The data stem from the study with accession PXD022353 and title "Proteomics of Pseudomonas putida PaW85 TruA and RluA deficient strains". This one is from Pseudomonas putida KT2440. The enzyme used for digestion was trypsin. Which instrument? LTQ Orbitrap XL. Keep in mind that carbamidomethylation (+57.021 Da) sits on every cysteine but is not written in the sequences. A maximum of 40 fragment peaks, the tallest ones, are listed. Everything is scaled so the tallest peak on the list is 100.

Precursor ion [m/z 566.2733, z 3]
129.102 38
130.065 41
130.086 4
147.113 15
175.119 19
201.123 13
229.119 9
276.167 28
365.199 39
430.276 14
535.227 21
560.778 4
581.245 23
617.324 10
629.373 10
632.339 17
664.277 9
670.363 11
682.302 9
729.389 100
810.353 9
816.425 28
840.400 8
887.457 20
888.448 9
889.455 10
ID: HAEGWTQASPSDAIAR
Confidence: almost certain, 99%
Chemical formula: C72H109N23O25; Precursor mass error: +0.9 ppm; Bonds covered: 8 of 15; Protein match: RND efflux transporter, outer membrane protein (PP_3582, Q88GY3); Organism: Pseudomonas putida; Residues the ladder does not order: H1-W5, S11-D12, A13-A15
Interpreted peaks: 175.119 is y1+; 365.199 is y7++; 430.276 is y4+; 581.245 is b5+; 632.339 is y6+; 664.277 is b6-H2O+; 682.302 is b6+; 729.389 is y7+; 810.353 is b7+; 816.425 is y8+; 887.457 is y9+